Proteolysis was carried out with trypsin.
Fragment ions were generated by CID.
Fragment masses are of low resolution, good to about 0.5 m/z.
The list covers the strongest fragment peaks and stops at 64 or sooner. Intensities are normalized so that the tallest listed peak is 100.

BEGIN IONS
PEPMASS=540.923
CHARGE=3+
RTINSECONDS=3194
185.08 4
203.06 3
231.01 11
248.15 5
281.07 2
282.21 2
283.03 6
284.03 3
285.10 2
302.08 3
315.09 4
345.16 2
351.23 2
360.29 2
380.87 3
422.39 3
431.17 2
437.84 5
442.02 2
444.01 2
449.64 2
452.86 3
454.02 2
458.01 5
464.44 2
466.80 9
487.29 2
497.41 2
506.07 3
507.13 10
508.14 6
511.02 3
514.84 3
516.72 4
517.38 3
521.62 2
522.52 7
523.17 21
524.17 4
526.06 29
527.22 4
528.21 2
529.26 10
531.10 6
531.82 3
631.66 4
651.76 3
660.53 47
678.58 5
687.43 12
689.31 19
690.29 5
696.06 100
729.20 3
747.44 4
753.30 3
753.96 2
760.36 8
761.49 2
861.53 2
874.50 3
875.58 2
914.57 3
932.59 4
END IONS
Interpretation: DDAGKFLNAYYDTK (confidence 99%)
Modifications: none
Calculated monoisotopic mass: 1619.7468 Da
Share of listed intensity explained: 62%
Cleavages seen: 7 of 13
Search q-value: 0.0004
From protein: Pyruvate, phosphate dikinase (SAMN02745229_00955, A0A1M5W8Z3)
Protein positions: 784-797
Protein's organism: Butyrivibrio fibrisolvens
Order not fixed by the main ion series: G4-L7, Y11-D12, T13-K14
Marked peaks:
696.06 → y12 2+
660.53 → y11 2+
526.06 → y4
689.31 → y5
687.43 → b12 2+
231.01 → b2
466.80 → b9 2+
760.36 → y6
437.84 → y7 2+
248.15 → y2
690.29 → y5 iso1
527.22 → y4 iso1
747.44 → b7
302.08 → b3
874.50 → y7
203.06 → a2
431.17 → b8 2+
761.49 → y6 iso1
875.58 → y7 iso1